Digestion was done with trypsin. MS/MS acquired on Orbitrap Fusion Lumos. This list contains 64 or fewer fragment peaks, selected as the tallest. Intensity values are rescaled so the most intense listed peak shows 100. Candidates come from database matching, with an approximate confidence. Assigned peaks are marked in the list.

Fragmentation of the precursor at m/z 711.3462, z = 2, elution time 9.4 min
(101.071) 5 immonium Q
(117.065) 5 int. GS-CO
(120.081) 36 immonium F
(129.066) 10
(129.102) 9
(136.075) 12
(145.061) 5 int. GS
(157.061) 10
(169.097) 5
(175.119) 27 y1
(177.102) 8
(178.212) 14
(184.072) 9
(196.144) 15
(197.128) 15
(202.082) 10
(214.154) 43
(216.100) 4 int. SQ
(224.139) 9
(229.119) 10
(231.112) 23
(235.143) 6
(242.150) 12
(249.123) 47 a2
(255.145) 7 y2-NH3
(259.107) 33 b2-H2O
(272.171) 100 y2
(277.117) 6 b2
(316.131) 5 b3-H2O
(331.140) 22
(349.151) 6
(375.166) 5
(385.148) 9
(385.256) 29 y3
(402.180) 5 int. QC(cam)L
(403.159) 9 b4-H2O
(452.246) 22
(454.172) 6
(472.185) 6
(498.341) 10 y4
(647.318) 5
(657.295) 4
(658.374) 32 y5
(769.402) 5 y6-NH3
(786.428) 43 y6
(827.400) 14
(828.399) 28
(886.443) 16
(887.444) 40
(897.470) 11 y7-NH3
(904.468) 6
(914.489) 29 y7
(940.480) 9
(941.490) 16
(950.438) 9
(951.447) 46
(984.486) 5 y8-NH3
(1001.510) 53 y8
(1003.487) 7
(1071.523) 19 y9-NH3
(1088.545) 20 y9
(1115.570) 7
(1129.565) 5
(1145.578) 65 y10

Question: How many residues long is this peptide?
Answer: Length: 12 residues.

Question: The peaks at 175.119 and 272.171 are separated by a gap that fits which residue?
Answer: Taking the difference yields 97.052, in agreement with proline (P), residue mass 97.053.

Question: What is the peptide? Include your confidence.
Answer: EFGSSQQC(cam)LLPR [99%]

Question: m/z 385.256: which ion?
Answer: The ion observed at m/z 385.256 is y3. It represents the last 3 residues (LPR), charge 1+.

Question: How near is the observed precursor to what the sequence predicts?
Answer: The computed m/z is 711.3457; the error is therefore +0.7 ppm.

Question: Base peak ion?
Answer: The peak at m/z 272.171 comes from y2, that is, the last 2 residues (PR), charge 1+.